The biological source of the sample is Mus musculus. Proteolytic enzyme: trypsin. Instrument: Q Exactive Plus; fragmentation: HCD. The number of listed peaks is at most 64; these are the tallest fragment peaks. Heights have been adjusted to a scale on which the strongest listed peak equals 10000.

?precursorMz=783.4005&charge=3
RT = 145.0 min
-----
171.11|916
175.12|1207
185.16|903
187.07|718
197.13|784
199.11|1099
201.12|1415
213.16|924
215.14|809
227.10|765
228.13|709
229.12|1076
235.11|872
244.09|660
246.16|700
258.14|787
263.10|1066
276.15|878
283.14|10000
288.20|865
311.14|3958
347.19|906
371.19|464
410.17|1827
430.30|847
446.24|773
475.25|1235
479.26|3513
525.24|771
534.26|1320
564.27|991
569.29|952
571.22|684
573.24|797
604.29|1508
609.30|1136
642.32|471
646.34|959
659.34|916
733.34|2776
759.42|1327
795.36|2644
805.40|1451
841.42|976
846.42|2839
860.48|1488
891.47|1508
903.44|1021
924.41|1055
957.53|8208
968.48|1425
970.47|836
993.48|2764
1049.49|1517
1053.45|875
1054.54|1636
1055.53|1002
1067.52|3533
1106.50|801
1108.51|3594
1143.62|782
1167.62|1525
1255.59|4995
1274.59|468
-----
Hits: {"LDTSFLEQGDVSVPTLEQLEK": "probable"}
Elemental formula: C103H166N24O38
Theoretical neutral mass: 2347.1795 Da
Precursor error: +0.1 ppm
Explained intensity: 24%
From protein: Mevalonate kinase (Mvk, Q9R008)
Species: Mus musculus
Order taken from the database: L1-D2, T3-F5, L6-D10, S12-V13, E17-L19, E20-K21
Ions assigned:
- y8, 957.53
- y8++, 479.26
- y7, 860.48
- a2, 201.12
- y6, 759.42
- b2, 229.12
- b5, 564.27
- y5, 646.34
- internal PTLEQ, 569.29
- b6-H2O, 659.34
- y2, 276.15
- b10, 1106.50
- y2-H2O, 258.14
- y10, 1143.62
- b12-H2O, 1274.59
- internal LEQ, 371.19